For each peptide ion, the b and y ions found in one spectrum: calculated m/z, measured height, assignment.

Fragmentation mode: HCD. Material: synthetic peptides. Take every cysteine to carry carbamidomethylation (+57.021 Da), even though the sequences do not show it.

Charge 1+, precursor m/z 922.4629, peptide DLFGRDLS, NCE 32
229.118:130 (b2+)
376.187:50 (b3+)
547.283:40 (y5+)
589.309:180 (b5+)
694.352:60 (y6+)
704.336:300 (b6+)
807.436:999 (y7+)
817.420:180 (b7+)

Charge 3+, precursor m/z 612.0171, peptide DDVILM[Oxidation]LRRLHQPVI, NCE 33
132.102:90 (y1+)
231.061:320 (b2+)
231.170:30 (y2+)
328.223:100 (y3+)
330.130:190 (b3+)
443.214:30 (b4+)
566.359:20 (y9++)
639.877:90 (y10++)
689.885:320 (b11++)
696.419:380 (y11++)
752.961:599 (y12++)
753.914:999 (b12++)
802.495:240 (y13++)
851.975:130 (b14++)
860.009:30 (y14++)

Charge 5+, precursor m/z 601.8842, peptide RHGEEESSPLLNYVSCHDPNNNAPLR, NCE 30
175.119:210 (y1+)
193.132:70 (y3++)
240.619:30 (b4++)
288.203:60 (y2+)
294.167:100 (b2+)
305.141:120 (b5++)
337.149:20 (b9+++)
351.189:20 (b3+)
369.662:270 (b6++)
385.256:999 (y3+)
413.178:160 (b7++)
456.293:440 (y4+)
456.694:480 (b8++)
480.231:80 (b4+)
504.907:20 (b13+++)
505.220:500 (b9++)
561.762:819 (b10++)
570.336:240 (y5+)
574.284:180 (y10++)
609.274:160 (b5+)
618.304:330 (b11++)
654.299:130 (y11++)
666.327:20 (y17+++)
675.326:440 (b12++)
684.379:140 (y6+)
697.815:689 (y12++)
698.678:40 (y18+++)
738.317:210 (b6+)
747.349:549 (y13++)
756.857:170 (b13++)
798.422:60 (y7+)
825.349:160 (b7+)
828.881:280 (y14++)
885.902:350 (y15++)
895.474:749 (y8+)
912.381:649 (b8+)
942.445:90 (y16++)
1010.501:180 (y9+)
1055.966:20 (b18++)
1122.517:260 (b10+)
1147.560:90 (y10+)
1235.601:50 (b11+)
1349.644:20 (b12+)
1394.623:50 (y12+)

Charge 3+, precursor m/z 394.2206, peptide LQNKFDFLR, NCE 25
175.119:222 (y1+)
242.150:259 (b2+)
288.203:222 (y2+)
373.695:37 (b6++)
413.235:259 (y6++)
435.271:703 (y3+)
470.256:962 (y7++)
534.285:481 (y8++)
550.298:777 (y4+)
697.367:999 (y5+)
825.462:148 (y6+)

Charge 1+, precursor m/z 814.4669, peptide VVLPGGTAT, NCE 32
191.103:20 (y2+)
199.144:170 (b2+)
312.228:30 (b3+)
406.193:20 (y5+)
503.246:999 (y6+)
616.330:160 (y7+)
624.372:10 (b7+)
695.409:10 (b8+)

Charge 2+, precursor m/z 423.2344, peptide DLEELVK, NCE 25
147.113:110 (y1+)
229.118:210 (b2+)
246.181:60 (y2+)
358.161:20 (b3+)
359.265:40 (y3+)
365.721:60 (y6++)
487.203:20 (b4+)
488.308:160 (y4+)
600.288:10 (b5+)
617.350:999 (y5+)
730.435:20 (y6+)

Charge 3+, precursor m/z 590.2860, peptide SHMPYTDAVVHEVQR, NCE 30
175.119:90 (y1+)
225.098:959 (b2+)
227.099:20 (b4++)
303.178:20 (y2+)
334.677:170 (y5++)
356.139:549 (b3+)
384.212:90 (y6++)
402.246:70 (y3+)
416.668:20 (b7++)
433.746:10 (y7++)
452.187:40 (b8++)
469.264:60 (y8++)
526.778:10 (y9++)
531.289:160 (y4+)
577.302:140 (y10++)
619.785:20 (b11++)
658.833:120 (y11++)
668.347:410 (y5+)
684.306:10 (b12++)
707.360:999 (y12++)
767.416:290 (y6+)
772.880:380 (y13++)
832.329:50 (b7+)
866.484:100 (y7+)
903.367:100 (b8+)
937.521:100 (y8+)
1002.435:70 (b9+)
1052.548:70 (y9+)
1101.503:20 (b10+)
1153.596:120 (y10+)
1316.659:20 (y11+)

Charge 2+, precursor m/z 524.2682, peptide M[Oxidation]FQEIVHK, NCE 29
147.113:470 (y1+)
284.172:819 (y2+)
295.111:400 (b2+)
377.216:50 (y6++)
383.240:420 (y3+)
423.170:350 (b3+)
450.751:100 (y7++)
451.215:20 (b7++)
496.324:360 (y4+)
552.212:270 (b4+)
625.367:669 (y5+)
665.296:180 (b5+)
753.425:999 (y6+)
764.365:130 (b6+)
900.494:410 (y7+)
901.424:180 (b7+)

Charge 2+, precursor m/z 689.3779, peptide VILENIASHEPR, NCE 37
175.119:120 (y1+)
213.160:759 (b2+)
272.172:999 (y2+)
326.244:120 (b3+)
348.675:20 (y6++)
401.214:90 (y3+)
405.217:20 (y7++)
455.286:50 (b4+)
462.238:50 (y8++)
526.760:50 (y9++)
538.273:180 (y4+)
569.329:40 (b5+)
583.302:80 (y10++)
625.305:360 (y5+)
639.844:30 (y11++)
682.413:20 (b6+)
696.342:829 (y6+)
809.426:260 (y7+)
923.469:490 (y8+)
1052.512:450 (y9+)
1165.596:500 (y10+)
1278.680:20 (y11+)

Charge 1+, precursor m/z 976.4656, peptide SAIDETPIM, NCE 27
159.076:40 (b2+)
263.142:60 (y2+)
272.160:50 (b3+)
360.195:999 (y3+)
387.187:120 (b4+)
461.243:290 (y4+)
516.230:120 (b5+)
617.278:340 (b6+)
714.330:90 (b7+)
818.396:10 (y7+)
827.415:70 (b8+)